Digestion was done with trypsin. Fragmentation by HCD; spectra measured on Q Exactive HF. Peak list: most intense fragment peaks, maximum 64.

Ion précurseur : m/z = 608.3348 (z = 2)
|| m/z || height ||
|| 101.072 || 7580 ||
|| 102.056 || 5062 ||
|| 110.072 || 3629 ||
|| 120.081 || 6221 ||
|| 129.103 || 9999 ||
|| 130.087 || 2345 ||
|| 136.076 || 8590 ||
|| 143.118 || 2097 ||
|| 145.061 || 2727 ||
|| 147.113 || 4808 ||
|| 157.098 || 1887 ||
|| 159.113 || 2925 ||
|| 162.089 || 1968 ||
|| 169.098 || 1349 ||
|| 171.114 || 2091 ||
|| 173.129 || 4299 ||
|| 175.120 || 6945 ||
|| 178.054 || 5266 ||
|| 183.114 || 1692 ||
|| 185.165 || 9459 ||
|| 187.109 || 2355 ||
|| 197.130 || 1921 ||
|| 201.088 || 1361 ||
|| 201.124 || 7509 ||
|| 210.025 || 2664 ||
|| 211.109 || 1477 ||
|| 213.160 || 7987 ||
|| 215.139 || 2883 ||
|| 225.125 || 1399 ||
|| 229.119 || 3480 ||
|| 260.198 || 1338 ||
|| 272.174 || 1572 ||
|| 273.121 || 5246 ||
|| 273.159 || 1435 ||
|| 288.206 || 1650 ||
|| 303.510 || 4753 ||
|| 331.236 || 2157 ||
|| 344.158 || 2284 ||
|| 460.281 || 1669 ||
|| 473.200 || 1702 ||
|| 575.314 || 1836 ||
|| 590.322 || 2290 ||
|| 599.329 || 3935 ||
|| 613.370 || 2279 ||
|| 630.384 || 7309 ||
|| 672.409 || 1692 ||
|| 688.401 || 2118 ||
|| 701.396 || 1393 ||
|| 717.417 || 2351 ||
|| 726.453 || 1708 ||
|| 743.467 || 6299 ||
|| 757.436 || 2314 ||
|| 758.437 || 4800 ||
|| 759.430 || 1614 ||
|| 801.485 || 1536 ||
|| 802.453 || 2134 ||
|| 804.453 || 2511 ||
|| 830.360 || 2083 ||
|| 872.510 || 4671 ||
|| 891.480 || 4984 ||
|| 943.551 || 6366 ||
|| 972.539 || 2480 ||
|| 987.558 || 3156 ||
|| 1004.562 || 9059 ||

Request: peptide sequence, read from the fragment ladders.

Neutral precursor mass: 1214.655 Da, from m/z 608.3348 at charge 2+.

Here is the y series, read from the C-terminus and starting from water plus a proton (19.018):
y1 147.113: +128.095 = K
y2 260.198: +113.085 = L/I
y3 331.236: +71.038 = A
y4 460.281: +129.045 = E
y6 630.384: +170.103 = a gap that could be A + V, or G + L/I
y7 743.467: +113.083 = L/I
y8 872.510: +129.043 = E
y9 943.551: +71.041 = A
From the final y ion to the full peptide (MH+): 272.11 = unidentified residues

Reading the b ions from the N-terminus, with a proton (1.007) as the start:
b2 145.061: +144.054 = a gap that could be G + S
b3 273.121: +128.060 = Q
b4 344.158: +71.037 = A
b5 473.200: +129.042 = E

Together the steps give (144.054 Da)QAEL(170.103 Da)EALK, with each open stretch written as its mass. Read L as L or I.

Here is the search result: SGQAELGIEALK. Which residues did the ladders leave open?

144.054: SG, 144.053 by calculation
170.103: GI, 170.106 by calculation
Total: 1214.651 Da calculated, 1214.655 Da from the precursor.

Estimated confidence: 99%
Matched peaks: immonium Q 101.072, immonium E 102.056, y1-H2O 129.103, y1-NH3 130.087, b2 145.061, y1 147.113, y2 260.198, b3 273.121, y3 331.236, b4 344.158, y4 460.281, b5 473.200, precursor-H2O++ 599.329, y6 630.384, y7 743.467, y8 872.510, y9 943.551